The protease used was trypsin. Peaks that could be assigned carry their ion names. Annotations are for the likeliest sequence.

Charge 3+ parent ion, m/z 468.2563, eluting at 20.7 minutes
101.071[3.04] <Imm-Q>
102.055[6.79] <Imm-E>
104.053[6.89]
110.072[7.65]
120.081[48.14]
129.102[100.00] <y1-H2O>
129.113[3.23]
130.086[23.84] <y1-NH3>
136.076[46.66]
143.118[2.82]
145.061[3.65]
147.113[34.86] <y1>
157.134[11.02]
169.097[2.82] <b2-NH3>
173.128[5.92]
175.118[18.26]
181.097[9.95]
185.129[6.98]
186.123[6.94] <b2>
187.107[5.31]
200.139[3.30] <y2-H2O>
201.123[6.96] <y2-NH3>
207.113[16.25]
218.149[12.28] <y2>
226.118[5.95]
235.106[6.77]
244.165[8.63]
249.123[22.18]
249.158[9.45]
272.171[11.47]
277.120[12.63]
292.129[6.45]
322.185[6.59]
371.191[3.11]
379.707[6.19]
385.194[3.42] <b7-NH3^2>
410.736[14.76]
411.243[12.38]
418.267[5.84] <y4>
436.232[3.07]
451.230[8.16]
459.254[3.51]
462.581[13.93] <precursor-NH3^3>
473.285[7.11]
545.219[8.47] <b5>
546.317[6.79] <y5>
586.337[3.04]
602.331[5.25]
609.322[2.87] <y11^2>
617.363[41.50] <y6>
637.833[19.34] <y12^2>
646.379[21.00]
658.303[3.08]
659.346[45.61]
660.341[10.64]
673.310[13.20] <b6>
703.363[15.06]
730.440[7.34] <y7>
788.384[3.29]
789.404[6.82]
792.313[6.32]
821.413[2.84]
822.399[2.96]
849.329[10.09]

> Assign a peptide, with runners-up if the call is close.
  KGDEDKIAQSLAK (prob. 0.98)

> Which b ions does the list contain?
b2, b5 and b6.